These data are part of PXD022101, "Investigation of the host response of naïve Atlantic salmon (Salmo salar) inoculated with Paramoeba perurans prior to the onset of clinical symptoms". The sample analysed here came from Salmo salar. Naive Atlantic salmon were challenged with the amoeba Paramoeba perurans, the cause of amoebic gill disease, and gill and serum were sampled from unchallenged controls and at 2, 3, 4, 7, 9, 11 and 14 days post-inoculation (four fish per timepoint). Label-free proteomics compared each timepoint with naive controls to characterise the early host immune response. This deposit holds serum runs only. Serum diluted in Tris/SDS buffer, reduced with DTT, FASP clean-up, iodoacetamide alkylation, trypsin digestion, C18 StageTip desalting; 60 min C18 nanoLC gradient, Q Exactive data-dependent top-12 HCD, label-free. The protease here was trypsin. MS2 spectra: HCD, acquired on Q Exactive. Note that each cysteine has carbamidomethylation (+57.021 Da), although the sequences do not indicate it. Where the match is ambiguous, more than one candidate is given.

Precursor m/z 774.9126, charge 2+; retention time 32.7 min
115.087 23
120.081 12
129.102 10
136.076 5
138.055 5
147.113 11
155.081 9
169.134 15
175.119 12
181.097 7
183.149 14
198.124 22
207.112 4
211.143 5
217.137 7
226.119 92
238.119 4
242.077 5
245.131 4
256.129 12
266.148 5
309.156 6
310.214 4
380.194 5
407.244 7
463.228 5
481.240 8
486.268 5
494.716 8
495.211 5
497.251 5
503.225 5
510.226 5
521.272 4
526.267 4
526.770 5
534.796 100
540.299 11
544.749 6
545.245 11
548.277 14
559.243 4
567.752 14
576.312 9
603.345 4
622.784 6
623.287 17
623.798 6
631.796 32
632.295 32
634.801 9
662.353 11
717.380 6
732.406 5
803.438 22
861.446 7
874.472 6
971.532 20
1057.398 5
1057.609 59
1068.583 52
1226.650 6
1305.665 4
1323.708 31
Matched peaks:
mz,ion
120.08,immonium F
155.08,PG internal
175.12,y(1)
198.12,a(2)
226.12,b(2)
238.12,PGT-H2O internal
256.13,PGT internal
266.15,PPA internal
380.19,b(4)
463.23,b(5)-H2O
481.24,b(5)
486.27,y(9)++
521.27,PGTPPA internal
534.80,y(10)++
576.31,y(11)-H2O++
662.35,y(13)++
717.38,y(14)-H2O++
803.44,y(7)
874.47,y(8)
971.53,y(9)
1068.58,y(10)
1226.65,y(12)
1323.71,y(13)
Candidate: PQPGTPPAPSSPFLR
ID confidence: 0.99
Could also be: none in contention
Mods: none | Backbone bonds with an ion: 8 of 14 | Protein match: Coagulation factor VIIi (f7i, A0ABM3D8P3) | Location: 328-342 | Species: Salmo salar | Order not fixed by the main ion series: P1-Q2, P9-L14